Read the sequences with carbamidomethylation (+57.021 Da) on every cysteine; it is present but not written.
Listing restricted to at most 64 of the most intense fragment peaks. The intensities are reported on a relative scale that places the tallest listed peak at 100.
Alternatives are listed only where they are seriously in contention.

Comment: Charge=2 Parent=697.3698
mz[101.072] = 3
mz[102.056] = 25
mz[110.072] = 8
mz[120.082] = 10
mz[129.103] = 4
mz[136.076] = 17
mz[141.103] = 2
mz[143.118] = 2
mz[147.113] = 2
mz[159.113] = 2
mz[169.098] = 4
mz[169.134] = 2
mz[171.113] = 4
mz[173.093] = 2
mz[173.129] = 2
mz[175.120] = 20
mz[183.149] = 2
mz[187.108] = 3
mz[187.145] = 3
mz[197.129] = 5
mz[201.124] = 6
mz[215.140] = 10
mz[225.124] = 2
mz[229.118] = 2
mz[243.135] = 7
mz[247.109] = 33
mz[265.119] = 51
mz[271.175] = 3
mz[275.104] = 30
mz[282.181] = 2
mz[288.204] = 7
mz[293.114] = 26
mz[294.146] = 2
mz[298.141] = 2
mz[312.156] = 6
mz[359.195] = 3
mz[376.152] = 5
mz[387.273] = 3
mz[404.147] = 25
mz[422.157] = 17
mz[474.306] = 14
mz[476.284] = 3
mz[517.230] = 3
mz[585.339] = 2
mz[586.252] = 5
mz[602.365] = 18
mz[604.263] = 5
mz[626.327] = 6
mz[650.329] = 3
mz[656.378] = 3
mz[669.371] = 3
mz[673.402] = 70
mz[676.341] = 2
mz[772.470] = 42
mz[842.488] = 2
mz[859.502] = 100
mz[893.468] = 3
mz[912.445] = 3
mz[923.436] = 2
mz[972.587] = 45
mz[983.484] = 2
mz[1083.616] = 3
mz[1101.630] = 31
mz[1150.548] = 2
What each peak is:
101.072  Imm-Q
102.056  a1
136.076  Imm-Y
143.118  int VA-CO
159.113  int SV-CO
169.098  int SV-H2O
171.113  int VA
173.129  int LS-CO
175.120  y1
187.108  int SV
201.124  int LS
215.140  int EL-CO
225.124  int EL-H2O
243.135  int EL
265.119  a2
271.175  y2-NH3
275.104  b2-H2O
288.204  y2
293.114  b2
387.273  y3
404.147  b3-H2O
422.157  b3
474.306  y4
517.230  b4-H2O
585.339  y5-NH3
602.365  y5
604.263  b5-H2O
656.378  y6-NH3
673.402  y6
772.470  y7
859.502  y8
972.587  y9
1083.616  y10-H2O
1101.630  y10
Peptide: EYELSVAQSVLR
Confidence: 99%
Molecular formula: C61H100N16O21; Monoisotopic mass: 1392.7249 Da; Error: +0.1 ppm; Bond coverage: 10 of 11; Protein match: Major membrane protein I (mmpI2, A0ABY3YUV1); Measured neutral mass: 1392.725 Da

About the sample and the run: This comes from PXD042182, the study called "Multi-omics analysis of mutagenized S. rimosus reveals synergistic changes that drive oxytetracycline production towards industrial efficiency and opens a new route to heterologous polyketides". Sample: Streptomyces rimosus subsp. rimosus. Recorded for this sample: material: cells. The proteins were cleaved with trypsin. Analysis was carried out on Q Exactive HF. Processing: isotope clusters collapsed and converted to charge 1; other peaks left as measured.